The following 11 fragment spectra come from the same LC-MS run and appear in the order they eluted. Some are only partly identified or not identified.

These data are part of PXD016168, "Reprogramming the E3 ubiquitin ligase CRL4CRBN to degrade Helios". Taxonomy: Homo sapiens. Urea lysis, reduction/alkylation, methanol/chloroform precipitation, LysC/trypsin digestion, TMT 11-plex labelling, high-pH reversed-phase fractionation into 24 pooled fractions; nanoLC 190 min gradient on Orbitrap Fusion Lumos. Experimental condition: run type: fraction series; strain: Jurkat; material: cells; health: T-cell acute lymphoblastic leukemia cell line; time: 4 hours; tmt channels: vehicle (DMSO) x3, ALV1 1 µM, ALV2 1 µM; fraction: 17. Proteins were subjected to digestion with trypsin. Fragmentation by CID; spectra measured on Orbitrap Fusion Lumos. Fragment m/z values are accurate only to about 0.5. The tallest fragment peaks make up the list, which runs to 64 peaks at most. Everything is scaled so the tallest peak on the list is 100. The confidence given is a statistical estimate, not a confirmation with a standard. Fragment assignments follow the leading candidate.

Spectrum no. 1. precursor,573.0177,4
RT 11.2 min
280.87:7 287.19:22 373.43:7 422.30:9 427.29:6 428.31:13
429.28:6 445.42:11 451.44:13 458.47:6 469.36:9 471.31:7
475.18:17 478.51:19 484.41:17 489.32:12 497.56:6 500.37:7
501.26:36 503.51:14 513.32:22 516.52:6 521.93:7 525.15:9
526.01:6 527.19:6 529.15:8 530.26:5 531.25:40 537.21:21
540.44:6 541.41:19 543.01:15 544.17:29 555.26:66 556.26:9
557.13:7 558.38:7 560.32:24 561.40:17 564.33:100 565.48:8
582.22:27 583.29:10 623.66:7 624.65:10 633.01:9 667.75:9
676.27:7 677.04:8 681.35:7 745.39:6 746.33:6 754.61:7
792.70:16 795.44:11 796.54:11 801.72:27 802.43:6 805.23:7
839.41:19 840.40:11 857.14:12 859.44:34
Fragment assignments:
  564.33 b9++
  555.26 b9-H2O++
  801.72 y15++
  582.22 y4+
  560.32 b3+
  513.32 y9++
  839.41 y7+
  489.32 b2+
  840.40 y7+ isotope
  583.29 y4+ isotope
  422.30 y3+
  633.01 b10++
  681.35 y5+
  754.61 b13++
  471.31 b2-H2O+
  745.39 b5+
ID: (+229.16)-C(+57.02)VAQGSGHTHSVGTVC(+57.02)C(+57.02)SR 99%
Mods: a TMT 6/10/11-plex tag on the N-terminus, carbamidomethylation on C1, carbamidomethylation on C16 and carbamidomethylation on C17 | Calculated monoisotopic mass: 2288.0411 Da | Bond coverage: 11 of 18 | Observed mass: 2288.042 Da | Termini: one end was not made by the enzyme | Order not fixed by the main ion series: C1-V2, S6-T9, S11-V12, C17-R19

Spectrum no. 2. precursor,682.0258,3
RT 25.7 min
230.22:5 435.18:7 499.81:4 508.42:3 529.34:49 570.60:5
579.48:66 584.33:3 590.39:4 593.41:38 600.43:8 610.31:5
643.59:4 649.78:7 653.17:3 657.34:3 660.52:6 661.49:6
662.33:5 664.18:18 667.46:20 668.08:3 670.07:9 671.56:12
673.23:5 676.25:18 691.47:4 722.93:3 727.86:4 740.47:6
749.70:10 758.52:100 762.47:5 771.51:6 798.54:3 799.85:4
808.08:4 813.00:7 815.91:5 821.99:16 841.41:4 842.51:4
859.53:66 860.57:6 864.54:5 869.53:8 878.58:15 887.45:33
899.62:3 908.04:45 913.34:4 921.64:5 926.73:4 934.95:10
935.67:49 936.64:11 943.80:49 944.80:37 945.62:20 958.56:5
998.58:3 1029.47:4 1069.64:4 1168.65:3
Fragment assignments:
  758.52 y15++ or b6+
  859.53 y8+
  579.48 y11++
  935.67 b17++
  529.34 b3+
  593.41 b10++
  887.45 b7+
  676.25 precursor-H2O+++
  821.99 b15++
  878.58 b16++
  671.56 b5+
  749.70 y15-H2O++
  600.43 b4+
  771.51 b14++
  860.57 y8+ isotope
  740.47 b6-H2O+
  958.56 b8+
  815.91 y16++
  762.47 y7+
  590.39 y5+
  727.86 b13++
  1069.64 y10-NH3+
  691.47 y6+
  508.42 y9++
  1168.65 b10-NH3+
  998.58 y9-NH3+
  722.93 y14++
ID: (+229.16)-PSDAASEAARPATSTLNR 99%
Mods: a TMT 6/10/11-plex tag on the N-terminus | Calculated monoisotopic mass: 2043.0548 Da | Bond coverage: 15 of 17 | Observed mass: 2043.056 Da | Order not fixed by the main ion series: P1-S2, S6-E7

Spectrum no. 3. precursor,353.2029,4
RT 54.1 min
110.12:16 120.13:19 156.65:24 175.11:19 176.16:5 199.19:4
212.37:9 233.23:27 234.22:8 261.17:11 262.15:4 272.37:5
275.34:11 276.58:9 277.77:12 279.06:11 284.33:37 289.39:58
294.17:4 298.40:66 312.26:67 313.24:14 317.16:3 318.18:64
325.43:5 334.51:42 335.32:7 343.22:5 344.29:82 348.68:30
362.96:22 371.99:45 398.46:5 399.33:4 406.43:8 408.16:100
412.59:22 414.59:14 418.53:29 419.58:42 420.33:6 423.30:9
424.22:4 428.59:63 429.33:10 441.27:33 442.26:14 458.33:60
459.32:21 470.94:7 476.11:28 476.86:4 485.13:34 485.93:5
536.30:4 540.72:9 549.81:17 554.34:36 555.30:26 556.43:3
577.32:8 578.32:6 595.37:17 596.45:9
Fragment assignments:
  408.16 y6++
  312.26 y2+
  298.40 b3++
  318.18 y7+++
  428.59 b5++
  458.33 b2+
  371.99 b4++
  334.51 y5++
  554.34 y4+
  485.13 b6++
  441.27 y3+
  348.68 precursor-H2O++++
  156.65 y2++
  362.96 b4-H2O++
  459.32 b2+ isotope
  175.11 y1+
  120.13 Imm-F
  595.37 b3+
  549.81 b7++
  110.12 Imm-H
  277.77 y4++
  423.30 y3-H2O+
  577.32 b3-H2O+
  343.22 b1+
  536.30 y4-H2O+
  294.17 y2-H2O+
ID: (+229.16)-IDHFILEHR at M+1 99%
Mods: a TMT 6/10/11-plex tag on the N-terminus | Calculated monoisotopic mass: 1407.7826 Da | Bond coverage: 8 of 8 | Observed mass: 1408.782 Da (M+1 peak) | Order not fixed by the main ion series: none

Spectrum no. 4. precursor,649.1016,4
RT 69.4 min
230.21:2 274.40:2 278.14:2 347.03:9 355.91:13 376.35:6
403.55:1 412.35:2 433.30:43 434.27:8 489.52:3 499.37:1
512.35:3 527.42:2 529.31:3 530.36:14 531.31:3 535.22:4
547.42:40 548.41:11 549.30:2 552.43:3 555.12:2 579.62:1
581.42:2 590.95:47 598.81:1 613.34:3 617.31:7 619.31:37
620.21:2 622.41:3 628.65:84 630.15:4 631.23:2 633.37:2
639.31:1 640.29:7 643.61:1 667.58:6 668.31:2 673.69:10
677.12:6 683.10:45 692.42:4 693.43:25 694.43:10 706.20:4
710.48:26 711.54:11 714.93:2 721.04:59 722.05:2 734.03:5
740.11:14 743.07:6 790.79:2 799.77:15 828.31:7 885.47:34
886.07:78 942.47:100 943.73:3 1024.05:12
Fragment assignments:
  942.47 b15++
  628.65 b15+++
  721.04 b17+++
  590.95 b14+++
  683.10 b16+++
  433.30 y2+
  547.42 y3+
  885.47 b14++
  710.48 y4+
  693.43 y4-NH3+
  799.77 b12++
  530.36 y3-NH3+
  740.11 b18+++
  355.91 y4++
  548.41 y3+ isotope
  711.54 y4+ isotope
  694.43 y4-NH3+ isotope
  434.27 y2+ isotope
  828.31 b13++
  376.35 y1+
  531.31 y3-NH3+ isotope
  529.31 y3-H2O+
  274.40 y3++
ID: (+229.16)-HVDRPPPEEPTIGDIYNGK(+229.16) at M+1 99%
Mods: a TMT 6/10/11-plex tag on the N-terminus and a TMT 6/10/11-plex tag on K19 | Calculated monoisotopic mass: 2591.3749 Da | Bond coverage: 7 of 18 | Observed mass: 2592.377 Da (M+1 peak) | Order not fixed by the main ion series: H1-I12

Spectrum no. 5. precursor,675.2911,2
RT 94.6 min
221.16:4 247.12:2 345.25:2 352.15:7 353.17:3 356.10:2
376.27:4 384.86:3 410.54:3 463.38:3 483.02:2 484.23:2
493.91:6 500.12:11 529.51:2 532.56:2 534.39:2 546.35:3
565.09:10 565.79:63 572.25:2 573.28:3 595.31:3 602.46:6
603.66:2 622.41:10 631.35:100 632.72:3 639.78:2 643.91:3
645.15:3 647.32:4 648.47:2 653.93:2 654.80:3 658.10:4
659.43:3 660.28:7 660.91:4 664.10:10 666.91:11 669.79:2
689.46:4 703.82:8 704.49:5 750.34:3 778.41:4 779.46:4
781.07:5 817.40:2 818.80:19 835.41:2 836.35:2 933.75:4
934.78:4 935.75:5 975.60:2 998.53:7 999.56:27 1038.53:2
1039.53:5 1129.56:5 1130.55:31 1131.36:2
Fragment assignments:
  998.53 b7+
  352.15 y3+
  1129.56 b8+
  778.41 b5+
  221.16 y2+
  647.32 b4+
  546.35 b3+
  835.41 b6+
  817.40 b6-H2O+
  345.25 b1+
  572.25 y5+
  648.47 b4+ isotope
ID: (+229.16)-DNSTMGYMMA 90%
Mods: a TMT 6/10/11-plex tag on the N-terminus | Calculated monoisotopic mass: 1348.5664 Da | Bond coverage: 7 of 9 | Observed mass: 1348.568 Da | Termini: one end was not made by the enzyme | Order not fixed by the main ion series: N2-S3, M9-A10

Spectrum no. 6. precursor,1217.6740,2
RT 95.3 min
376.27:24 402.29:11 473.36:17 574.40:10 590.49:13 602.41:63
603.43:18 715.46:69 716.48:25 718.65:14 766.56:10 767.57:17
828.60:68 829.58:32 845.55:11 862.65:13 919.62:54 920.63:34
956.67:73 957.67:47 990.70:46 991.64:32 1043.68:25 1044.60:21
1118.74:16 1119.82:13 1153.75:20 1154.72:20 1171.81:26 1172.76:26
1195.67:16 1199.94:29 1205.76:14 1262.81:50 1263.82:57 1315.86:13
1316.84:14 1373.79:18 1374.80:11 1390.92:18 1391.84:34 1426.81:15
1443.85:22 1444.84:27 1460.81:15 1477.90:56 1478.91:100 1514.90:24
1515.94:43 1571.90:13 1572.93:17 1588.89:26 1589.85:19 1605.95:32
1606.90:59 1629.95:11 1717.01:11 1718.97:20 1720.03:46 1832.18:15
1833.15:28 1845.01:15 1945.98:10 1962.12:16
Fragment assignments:
  956.67 b7+
  715.46 b5+
  828.60 b6+
  602.41 b4+
  1477.90 y13+
  919.62 y7+
  1262.81 y11+
  957.67 b7+ isotope
  990.70 y8+
  920.63 y7+ isotope
  991.64 y8+ isotope
  829.58 b6+ isotope
  1605.95 y14+
  1171.81 b9+
  1588.89 y14-NH3+
  716.48 b5+ isotope
  1043.68 b8+
  376.27 y1+
  1514.90 b13+
  1443.85 b12+
  1044.60 b8+ isotope
  1154.72 b9-NH3+
  1718.97 y15+
  1153.75 b9-H2O+
  1589.85 y14-NH3+ isotope
  1390.92 y12+
  1373.79 y12-NH3+
  603.43 b4+ isotope
  473.36 b3+
  1118.74 y9+
  1460.81 y13-NH3+
  1426.81 b12-NH3+
  1832.18 y16+
  1205.76 y10+
  718.65 y4+
  1571.90 b14+
  862.65 y6+
  1315.86 b11+
  590.49 y3+
  1119.82 y9+ isotope
  1374.80 y12-NH3+ isotope
  845.55 y6-NH3+
  402.29 b2+
  574.40 a4+
ID: (+229.16)-TAAELLQSQGSQAGGSQTLK(+229.16) at M+1 90%
Mods: a TMT 6/10/11-plex tag on the N-terminus and a TMT 6/10/11-plex tag on K20 | Calculated monoisotopic mass: 2432.3277 Da | Bond coverage: 16 of 19 | Observed mass: 2433.333 Da (M+1 peak) | Order not fixed by the main ion series: T1-A2, G15-S16, T18-L19

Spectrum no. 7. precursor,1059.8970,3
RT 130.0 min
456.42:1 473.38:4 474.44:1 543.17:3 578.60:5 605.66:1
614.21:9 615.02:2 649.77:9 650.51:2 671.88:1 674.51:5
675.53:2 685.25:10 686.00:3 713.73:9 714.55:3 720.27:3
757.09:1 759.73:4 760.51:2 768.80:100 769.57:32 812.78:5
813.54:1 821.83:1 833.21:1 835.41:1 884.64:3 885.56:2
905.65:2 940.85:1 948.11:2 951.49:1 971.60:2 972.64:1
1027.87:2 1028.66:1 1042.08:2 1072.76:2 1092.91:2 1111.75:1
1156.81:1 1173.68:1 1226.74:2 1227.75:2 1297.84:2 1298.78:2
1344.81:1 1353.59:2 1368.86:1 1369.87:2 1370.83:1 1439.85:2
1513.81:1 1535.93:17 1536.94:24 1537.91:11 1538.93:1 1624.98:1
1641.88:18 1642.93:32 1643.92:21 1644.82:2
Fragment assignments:
  768.80 y13++
  1641.88 b16+
  1535.93 y13+
  685.25 b13++
  713.73 b14++
  649.77 b12++
  614.21 b11++ or y10-H2O++
  674.51 b4+
  473.38 y2+
  884.64 y6+
  675.53 b4+ isotope
  474.44 y2+ isotope
ID: (+229.16)-LLSMPGAQGAAAAGSEPPPATTSPEGQPK(+229.16) at M+1 60% / (+229.16)-LLSMPGAQ(+0.98)GAAAAGSEPPPATTSPEGQPK(+229.16) 35%
A deamidated peptide is hard to tell from a heavier isotope of the unmodified one.
Observed mass: 3176.669 Da (M+1 peak)

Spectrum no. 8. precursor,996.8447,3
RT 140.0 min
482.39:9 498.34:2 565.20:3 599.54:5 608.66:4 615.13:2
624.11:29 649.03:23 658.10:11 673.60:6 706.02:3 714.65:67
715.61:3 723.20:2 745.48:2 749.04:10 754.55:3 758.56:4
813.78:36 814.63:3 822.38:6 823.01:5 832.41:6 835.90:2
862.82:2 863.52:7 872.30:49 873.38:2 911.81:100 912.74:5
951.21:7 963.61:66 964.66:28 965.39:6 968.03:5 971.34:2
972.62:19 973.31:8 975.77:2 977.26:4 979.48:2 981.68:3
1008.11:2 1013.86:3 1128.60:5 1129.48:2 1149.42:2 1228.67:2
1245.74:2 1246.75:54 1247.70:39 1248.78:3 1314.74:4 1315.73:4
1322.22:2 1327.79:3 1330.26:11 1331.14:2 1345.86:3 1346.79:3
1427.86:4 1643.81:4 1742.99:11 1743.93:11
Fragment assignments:
  911.81 b16-H2O++
  714.65 b12++
  963.61 y7+
  1246.75 y10+
  872.30 b15++
  1247.70 y10+ isotope
  813.78 b14-H2O++
  624.11 y10++
  964.66 y7+ isotope
  649.03 b11-H2O++
  972.62 a8+
  658.10 b11++
  1743.93 b15+ isotope
  1742.99 b15+
  749.04 b13-H2O++
  482.39 y7++
  822.38 b14++
  673.60 y11++
  832.41 b6+
  1128.60 b9+
  1643.81 b14+
  1314.74 b11+
  1427.86 b12+
  1345.86 y11+
  1327.79 y11-H2O+
  1346.79 y11+ isotope
  1013.86 b18++
  1228.67 y10-H2O+
  745.48 b5+
  1129.48 b9+ isotope
ID: (+229.16)-PGSNC(+57.02)SPAQSVLSEVPSVPTNGM(+15.99)AK(+229.16) 90%
Mods: a TMT 6/10/11-plex tag on the N-terminus, carbamidomethylation on C5, oxidation on M23 and a TMT 6/10/11-plex tag on K25 | Calculated monoisotopic mass: 2987.5098 Da | Bond coverage: 8 of 24 | Observed mass: 2987.512 Da | Order not fixed by the main ion series: P1-C5, P7-Q9, S10-V11, S13-E14, P16-V18, P19-K25

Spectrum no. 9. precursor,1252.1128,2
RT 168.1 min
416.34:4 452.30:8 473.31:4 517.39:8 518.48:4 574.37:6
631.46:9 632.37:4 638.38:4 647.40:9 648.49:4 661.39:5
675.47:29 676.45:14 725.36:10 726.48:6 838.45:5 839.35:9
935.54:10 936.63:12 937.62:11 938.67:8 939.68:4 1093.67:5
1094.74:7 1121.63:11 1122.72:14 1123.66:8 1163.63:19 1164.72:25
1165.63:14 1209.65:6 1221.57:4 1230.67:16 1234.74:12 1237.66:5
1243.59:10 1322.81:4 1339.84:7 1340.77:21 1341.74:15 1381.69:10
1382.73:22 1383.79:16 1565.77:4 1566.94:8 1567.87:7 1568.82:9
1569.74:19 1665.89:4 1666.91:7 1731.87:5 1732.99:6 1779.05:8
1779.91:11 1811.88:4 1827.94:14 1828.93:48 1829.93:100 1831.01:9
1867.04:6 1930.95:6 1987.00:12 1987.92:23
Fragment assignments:
  675.47 b5+
  1163.63 y11+
  676.45 b5+ isotope
  1827.94 y16+
  1234.74 b9-H2O+
  1121.63 b8+
  1381.69 y13+
  725.36 y7+
  935.54 b7+
  647.40 a5+
  452.30 y4+
  517.39 b3+
  1339.84 b10+
  574.37 b4+
  726.48 y7+ isotope
  838.45 y8+
  1565.77 b12+
  638.38 y6+
  416.34 b2+
ID: (+229.16)-SVTGTPYWMSPEVISGEGYGR at M+1 99%
Mods: a TMT 6/10/11-plex tag on the N-terminus | Calculated monoisotopic mass: 2501.2100 Da | Bond coverage: 12 of 20 | Observed mass: 2502.211 Da (M+1 peak) | Order not fixed by the main ion series: S1-V2, P6-Y7, M9-S10, P11-E12, G16-E17, G18-R21

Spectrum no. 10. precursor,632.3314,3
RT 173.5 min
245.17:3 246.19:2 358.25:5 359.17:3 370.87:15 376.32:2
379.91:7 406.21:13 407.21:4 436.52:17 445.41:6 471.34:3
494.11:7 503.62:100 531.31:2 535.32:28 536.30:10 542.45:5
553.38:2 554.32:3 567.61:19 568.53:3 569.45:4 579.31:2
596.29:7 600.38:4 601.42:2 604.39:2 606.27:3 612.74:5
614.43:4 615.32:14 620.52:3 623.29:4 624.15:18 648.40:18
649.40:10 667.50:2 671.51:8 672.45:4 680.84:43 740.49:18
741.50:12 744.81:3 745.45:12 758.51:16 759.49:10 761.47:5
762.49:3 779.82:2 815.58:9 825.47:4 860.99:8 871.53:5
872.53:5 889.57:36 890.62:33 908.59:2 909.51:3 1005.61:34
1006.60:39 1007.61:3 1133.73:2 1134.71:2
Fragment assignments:
  503.62 y8++
  680.84 b11++
  889.57 b7+
  1005.61 y8+
  535.32 y4+
  567.61 b9++
  624.15 b10++
  740.49 b6-H2O+
  648.40 y5+
  436.52 b7-H2O++
  758.51 b6+
  406.21 y3+
  759.49 b6+ isotope
  536.30 y4+ isotope
  671.51 b5+
  445.41 b7++
  871.53 b7-H2O+
  761.47 y6+
  542.45 b4+
  672.45 b5+ isotope
  407.21 y3+ isotope
  471.34 b3+
  908.59 y7+
  1133.73 b9+
ID: (+229.16)-VAAAESMPFLLEC(+57.02)AR at M+1 99%
Mods: a TMT 6/10/11-plex tag on the N-terminus and carbamidomethylation on C13 | Calculated monoisotopic mass: 1892.9691 Da | Bond coverage: 10 of 14 | Observed mass: 1893.972 Da (M+1 peak) | Order not fixed by the main ion series: V1-A3, C13-R15

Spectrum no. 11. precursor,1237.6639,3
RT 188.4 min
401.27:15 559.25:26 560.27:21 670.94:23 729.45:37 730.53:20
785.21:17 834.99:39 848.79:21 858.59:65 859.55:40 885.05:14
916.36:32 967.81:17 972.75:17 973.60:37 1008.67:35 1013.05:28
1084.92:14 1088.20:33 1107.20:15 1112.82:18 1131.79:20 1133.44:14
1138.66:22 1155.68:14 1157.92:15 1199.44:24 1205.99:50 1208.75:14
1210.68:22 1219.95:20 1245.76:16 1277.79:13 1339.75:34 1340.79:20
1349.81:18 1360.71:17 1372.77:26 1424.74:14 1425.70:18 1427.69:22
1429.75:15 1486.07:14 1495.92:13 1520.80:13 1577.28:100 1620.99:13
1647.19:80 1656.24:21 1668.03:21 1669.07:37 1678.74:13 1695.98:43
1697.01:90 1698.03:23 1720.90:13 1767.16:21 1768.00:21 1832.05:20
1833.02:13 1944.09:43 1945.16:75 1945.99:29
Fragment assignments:
  1577.28 b26++
  1647.19 b28-H2O++
  1945.16 b15+
  858.59 y8+ or b5+
  1695.98 y15+
  834.99 b13++
  729.45 y7+
  1669.07 b13+
  1008.67 b16++
  1339.75 b10+
  1945.99 b15+ isotope
  559.25 y5+
  1372.77 y12+
  1427.69 b23++ or y26++
  1768.00 y16+ isotope
  1767.16 y16+
  848.79 y15++
  1656.24 b28++
  1340.79 b10+ isotope
  1832.05 b14+
  730.53 y7+ isotope
  401.27 y3+
  1155.68 b8+
  1208.75 b9-H2O+
  1486.07 y13+
  1720.90 b29++
  1520.80 b25++
  1833.02 b14+ isotope
ID: (+229.16)-IC(+57.02)ELLPEAAIN(+0.98)DVYLAPLLQC(+57.02)LIEGLSAEPR 60% / (+229.16)-IC(+57.02)ELLPEAAINDVYLAPLLQC(+57.02)LIEGLSAEPR at M+1 30%
A deamidated peptide is hard to tell from a heavier isotope of the unmodified one.
Observed mass: 3709.970 Da